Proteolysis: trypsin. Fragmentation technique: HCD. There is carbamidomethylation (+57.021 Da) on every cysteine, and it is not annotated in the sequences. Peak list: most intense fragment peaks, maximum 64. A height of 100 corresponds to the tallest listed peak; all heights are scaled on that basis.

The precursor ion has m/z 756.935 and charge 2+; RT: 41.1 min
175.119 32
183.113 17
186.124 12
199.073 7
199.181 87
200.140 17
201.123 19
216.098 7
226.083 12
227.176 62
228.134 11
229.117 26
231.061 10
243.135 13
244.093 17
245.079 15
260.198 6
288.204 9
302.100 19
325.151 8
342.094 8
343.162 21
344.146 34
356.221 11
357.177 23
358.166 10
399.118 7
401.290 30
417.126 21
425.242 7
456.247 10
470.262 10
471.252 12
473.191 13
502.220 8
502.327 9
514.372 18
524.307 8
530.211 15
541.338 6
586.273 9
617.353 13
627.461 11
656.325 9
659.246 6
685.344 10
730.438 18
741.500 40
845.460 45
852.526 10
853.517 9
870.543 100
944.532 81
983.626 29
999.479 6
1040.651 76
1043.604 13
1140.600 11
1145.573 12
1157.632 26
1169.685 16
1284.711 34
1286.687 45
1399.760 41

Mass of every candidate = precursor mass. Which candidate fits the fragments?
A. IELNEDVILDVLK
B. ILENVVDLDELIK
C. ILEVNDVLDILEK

Chosen: B (ILENVVDLDELIK).

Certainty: 0.99
Annotation: 199.181 -> a2, 227.176 -> b2, 260.198 -> y2, 325.151 -> int(ENV-H2O), 343.162 -> int(ENV), 344.146 -> int(DLD), 356.221 -> b3, 357.177 -> int(LEN), 456.247 -> int(LENV), 470.262 -> b4, 473.191 -> int(DLDE), 502.327 -> y4, 617.353 -> y5, 730.438 -> y6, 845.460 -> y7, 944.532 -> y8, 1043.604 -> y9, 1157.632 -> y10, 1286.687 -> y11, 1399.760 -> y12